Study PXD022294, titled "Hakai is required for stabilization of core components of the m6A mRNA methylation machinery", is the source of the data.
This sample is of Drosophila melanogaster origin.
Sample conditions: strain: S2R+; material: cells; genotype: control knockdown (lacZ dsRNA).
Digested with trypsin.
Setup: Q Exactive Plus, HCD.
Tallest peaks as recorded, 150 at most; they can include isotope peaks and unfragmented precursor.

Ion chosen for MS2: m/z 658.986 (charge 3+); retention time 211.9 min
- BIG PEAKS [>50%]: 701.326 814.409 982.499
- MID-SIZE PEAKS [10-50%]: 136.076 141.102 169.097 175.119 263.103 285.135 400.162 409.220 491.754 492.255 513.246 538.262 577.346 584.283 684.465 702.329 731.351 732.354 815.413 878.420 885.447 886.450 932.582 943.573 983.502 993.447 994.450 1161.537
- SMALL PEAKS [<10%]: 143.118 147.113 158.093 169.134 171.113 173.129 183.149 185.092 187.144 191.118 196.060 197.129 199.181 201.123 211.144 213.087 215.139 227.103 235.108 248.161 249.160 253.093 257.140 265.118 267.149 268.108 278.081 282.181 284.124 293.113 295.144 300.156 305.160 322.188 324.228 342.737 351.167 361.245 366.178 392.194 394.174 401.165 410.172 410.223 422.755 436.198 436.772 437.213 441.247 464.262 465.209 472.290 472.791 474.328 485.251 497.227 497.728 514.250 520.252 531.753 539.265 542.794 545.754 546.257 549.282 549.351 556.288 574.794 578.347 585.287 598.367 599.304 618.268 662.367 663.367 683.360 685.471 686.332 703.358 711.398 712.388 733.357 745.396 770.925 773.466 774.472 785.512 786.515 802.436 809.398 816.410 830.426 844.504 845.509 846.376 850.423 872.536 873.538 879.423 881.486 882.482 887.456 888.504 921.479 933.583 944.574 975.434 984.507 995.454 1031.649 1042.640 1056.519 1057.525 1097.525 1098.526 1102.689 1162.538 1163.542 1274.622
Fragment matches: 136.076 (Y immonium); 141.102 (int(PA-CO)); 158.093 (y(1)-NH3); 169.097 (int(PA)); 175.119 (y(1)); 185.092 (int(DP-CO)); 213.087 (int(DP)); 235.108 (int(SF)); 253.093 (int(HD)); 257.140 (a(2)); 263.103 (int(FD)); 265.118 (int(YE-CO)); 267.149 (int(FF-CO)); 282.181 (int(PAL)); 284.124 (int(DPA)); 285.135 (b(2)); 293.113 (int(YE)); 295.144 (int(FF)); 300.156 (int(DLA)); 305.160 (y(2)-NH3); 322.188 (y(2)); 351.167 (y(5)(2+)); 366.178 (b(6)(2+)); 392.194 (y(3)-NH3); 400.162 (b(3)); 401.165 (b(3) M+1); 409.220 (y(3)); 410.172 (int(FFD)); 410.223 (y(3) M+1); 437.213 (int(HDLA)); 485.251 (a(4)); 491.754 (y(8)(2+)); 492.255 (y(8)(2+) M+1); 497.227 (b(8)(2+)); 497.728 (b(8)(2+) M+1); 513.246 (b(4)); 514.250 (b(4) M+1); 520.252 (y(4)-H2O); 538.262 (y(4)); 539.265 (y(4) M+1); 545.754 (b(9)(2+)); 546.257 (b(9)(2+) M+1); 556.288 (a(5)); 584.283 (b(5)); 585.287 (b(5) M+1); 701.326 (y(5)); 702.329 (y(5) M+1); 703.358 (a(6)); 731.351 (b(6)); 732.354 (b(6) M+1); 733.357 (b(6) M+2); 814.409 (y(6)); 815.413 (y(6) M+1); 816.410 (y(6) M+2); 850.423 (a(7)); 878.420 (b(7)); 879.423 (b(7) M+1); 885.447 (y(7)); 886.450 (y(7) M+1); 887.456 (y(7) M+2); 975.434 (b(8)-H2O); 982.499 (y(8)); 983.502 (y(8) M+1); 984.507 (y(8) M+2); 993.447 (b(8)); 994.450 (b(8) M+1); 995.454 (b(8) M+2); 1097.525 (y(9)); 1098.526 (y(9) M+1); 1161.537 (b(10)); 1162.538 (b(10) M+1); 1163.542 (b(10) M+2); 1274.622 (b(11))
Leading candidate: FHDLAFFDPALYESFR, probability 99%
Modifications: none | Elemental formula: C96H127N21O25 | Calculated monoisotopic mass: 1973.9312 Da | Cleavages seen: 14 of 15 | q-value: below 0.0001 | Protein match: E3 ubiquitin-protein ligase hyd (hyd, P51592) | Organism: Drosophila melanogaster